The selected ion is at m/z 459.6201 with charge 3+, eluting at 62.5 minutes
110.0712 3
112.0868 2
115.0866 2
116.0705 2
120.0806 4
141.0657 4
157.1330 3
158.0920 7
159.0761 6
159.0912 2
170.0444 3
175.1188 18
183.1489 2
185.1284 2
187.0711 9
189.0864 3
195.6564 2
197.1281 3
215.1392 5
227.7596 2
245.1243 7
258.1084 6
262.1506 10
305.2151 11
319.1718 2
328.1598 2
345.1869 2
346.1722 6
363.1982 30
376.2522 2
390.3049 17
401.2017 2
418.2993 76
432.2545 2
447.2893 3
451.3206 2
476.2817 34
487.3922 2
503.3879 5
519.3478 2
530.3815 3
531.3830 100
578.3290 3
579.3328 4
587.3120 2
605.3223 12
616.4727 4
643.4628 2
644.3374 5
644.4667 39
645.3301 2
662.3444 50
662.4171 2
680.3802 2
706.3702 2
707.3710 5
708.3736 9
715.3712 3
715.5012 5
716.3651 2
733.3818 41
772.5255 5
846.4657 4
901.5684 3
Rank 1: [TMTpro]-ILLAGEITSR
Chance of being right: 0.99
PTMs: a TMTpro tag on the N-terminus | Calculated monoisotopic mass: 1375.8360 Da | Mass error: +1.8 ppm | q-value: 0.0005 | Protein: S-adenosylmethionine synthase isoform type-2 (MAT2A, P31153) | Protein positions: 65-74 | Organism: Homo sapiens
Peaks accounted for: {"y1": 175.1188, "y2": 262.1506, "y3": 363.1982, "y4": 476.2817, "y5": 605.3223, "y6": 662.3444, "y7": 733.3818, "y8": 846.4657, "b1": 418.2993, "b2": 531.3830, "b3": 644.4667, "b4": 715.5012, "b5": 772.5255, "b6": 901.5684, "y1-NH3": 158.0920, "y2-NH3": 245.1243, "y3-H2O": 345.1869, "y3-NH3": 346.1722, "y5-H2O": 587.3120, "y6-H2O": 644.3374, "y7-H2O": 715.3712, "a1": 390.3049, "a2": 503.3879, "a3": 616.4727, "int. LA-CO": 157.1330, "int. GE-CO": 159.0761, "int. LA": 185.1284, "int. GE": 187.0711, "int. TS": 189.0864, "int. IT-H2O": 197.1281, "int. IT": 215.1392, "int. AGE": 258.1084, "int. GEIT": 401.2017, "imm. R-NH3": 112.0868, "cleaved tag": 305.2151}

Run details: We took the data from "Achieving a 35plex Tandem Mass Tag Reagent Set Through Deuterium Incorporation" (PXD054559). Species: Homo sapiens. Sample details: material: cells. Protease used: trypsin. These are HCD spectra.